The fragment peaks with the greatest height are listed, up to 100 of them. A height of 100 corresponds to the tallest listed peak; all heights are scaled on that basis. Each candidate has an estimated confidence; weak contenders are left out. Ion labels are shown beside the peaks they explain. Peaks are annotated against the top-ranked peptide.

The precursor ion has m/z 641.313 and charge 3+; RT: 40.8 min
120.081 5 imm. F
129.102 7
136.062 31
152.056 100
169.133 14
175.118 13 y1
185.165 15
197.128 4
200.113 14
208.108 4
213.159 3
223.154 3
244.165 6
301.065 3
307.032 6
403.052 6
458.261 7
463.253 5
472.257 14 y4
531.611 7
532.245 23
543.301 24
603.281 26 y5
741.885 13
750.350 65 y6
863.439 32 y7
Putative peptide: QIEEM[Oxidation]QRQLFMEPAR [90%]
Cleavages seen: 5 of 14 | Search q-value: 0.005 | From protein: Isoform 2 of Exostosin-2 (EXT2, Q93063-2) | Protein positions: 384-398 | Neutral mass: 1920.917 Da | Order taken from the database: Q1-Q8, E12-A14

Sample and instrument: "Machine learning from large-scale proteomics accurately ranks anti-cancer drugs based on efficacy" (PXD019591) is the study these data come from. Sample origin: Homo sapiens. The sample: material: cancer cell line. Digest: trypsin. MS used: Q Exactive Plus.